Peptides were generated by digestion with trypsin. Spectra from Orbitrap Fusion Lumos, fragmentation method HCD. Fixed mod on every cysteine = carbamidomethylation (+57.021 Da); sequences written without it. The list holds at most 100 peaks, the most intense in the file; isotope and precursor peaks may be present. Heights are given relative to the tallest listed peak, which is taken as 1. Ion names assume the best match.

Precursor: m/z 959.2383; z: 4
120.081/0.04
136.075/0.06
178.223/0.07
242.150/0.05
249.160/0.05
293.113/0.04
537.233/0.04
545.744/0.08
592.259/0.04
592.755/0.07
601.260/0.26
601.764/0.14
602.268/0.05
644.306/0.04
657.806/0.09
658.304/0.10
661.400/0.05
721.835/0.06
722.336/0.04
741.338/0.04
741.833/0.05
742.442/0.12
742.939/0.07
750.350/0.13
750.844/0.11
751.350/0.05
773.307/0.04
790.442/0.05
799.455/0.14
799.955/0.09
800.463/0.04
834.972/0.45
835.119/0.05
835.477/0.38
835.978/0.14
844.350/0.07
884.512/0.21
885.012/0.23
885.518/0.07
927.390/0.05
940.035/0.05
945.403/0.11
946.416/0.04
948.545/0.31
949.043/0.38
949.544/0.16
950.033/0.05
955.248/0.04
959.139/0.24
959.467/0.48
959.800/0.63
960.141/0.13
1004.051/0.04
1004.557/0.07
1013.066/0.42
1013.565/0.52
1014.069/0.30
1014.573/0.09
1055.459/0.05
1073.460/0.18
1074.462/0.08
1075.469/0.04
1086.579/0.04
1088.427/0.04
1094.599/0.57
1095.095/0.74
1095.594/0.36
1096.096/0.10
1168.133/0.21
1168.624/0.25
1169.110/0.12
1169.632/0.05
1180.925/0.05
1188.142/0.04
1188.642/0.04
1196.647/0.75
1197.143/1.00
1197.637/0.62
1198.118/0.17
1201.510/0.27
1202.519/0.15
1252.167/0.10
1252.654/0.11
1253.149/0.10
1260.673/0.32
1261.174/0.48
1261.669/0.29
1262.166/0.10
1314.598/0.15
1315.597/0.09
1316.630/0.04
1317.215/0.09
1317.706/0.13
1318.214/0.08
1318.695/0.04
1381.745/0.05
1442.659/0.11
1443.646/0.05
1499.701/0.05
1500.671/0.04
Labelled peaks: 661.40: y5; 790.44: y6 +E; 1004.56: y8 +DV; 742.44: y12 2+; 799.46: y13 2+ +N; 834.97: y14 2+ +A; 884.51: y15 2+ +V; 948.55: y16 2+ +Q; 1013.07: y17 2+ +E; 1094.60: y18 2+ +Y; 1168.13: y19 2+ +F; 1196.65: y20 2+ +G; 1260.67: y21 2+ +Q; 1317.22: y22 2+ +L; 773.31: b6; 844.35: b7 +A; 945.40: b8 +T; 1073.46: b9 +Q; 537.23: b9 2+; 1201.51: b10 +Q; 601.26: b10 2+; 1314.60: b11 +L; 657.81: b11 2+; 1442.66: b12 +Q; 721.84: b12 2+; 1499.70: b13 +G; 750.35: b13 2+; 940.04: y16-NH3 2+; 1004.05: y17-H2O 2+; 1188.14: y20-NH3 2+; 1252.17: y21-NH3 2+; 927.39: b8-H2O; 1055.46: b9-H2O; 592.26: b10-H2O 2+; 592.76: b10-NH3 2+; 741.34: b13-H2O 2+; 741.83: b13-NH3 2+; 249.16: a2; 242.15: QL internal; 293.11: YE internal; 120.08: immonium F; 136.08: immonium Y; 601.76: b10 2+ isotope; 602.27: b10 2+ 2nd isotope; 658.30: b11 2+ isotope; 722.34: b12 2+ isotope; 742.94: y12 2+ isotope; 799.96: y13 2+ isotope; 800.46: y13 2+ 2nd isotope; 835.48: y14 2+ isotope; 835.98: y14 2+ 2nd isotope; 885.01: y15 2+ isotope; 885.52: y15 2+ 2nd isotope; 949.04: y16 2+ isotope; 949.54: y16 2+ 2nd isotope; 1013.57: y17 2+ isotope; 1014.07: y17 2+ 2nd isotope; 1014.57: y17 2+ 3rd isotope; 1074.46: b9 isotope; 1075.47: b9 2nd isotope; 1095.10: y18 2+ isotope; 1095.59: y18 2+ 2nd isotope; 1096.10: y18 2+ 3rd isotope; 1168.62: y19 2+ isotope; 1188.64: y20-NH3 2+ isotope; 1197.14: y20 2+ isotope; 1197.64: y20 2+ 2nd isotope; 1202.52: b10 isotope; 1261.17: y21 2+ isotope; 1261.67: y21 2+ 2nd isotope; 1262.17: y21 2+ 3rd isotope; 1315.60: b11 isotope; 1317.71: y22 2+ isotope; 1318.21: y22 2+ 2nd isotope
Best candidate: IYEDHDATQQLQGFYEQVANPLLRDVELLYPR
Confidence: 0.99
Modifications: none; Theoretical neutral mass: 3832.9061 Da; Error: +4.7 ppm; Share of listed intensity explained: 82%; Backbone bonds with an ion: 18 of 31; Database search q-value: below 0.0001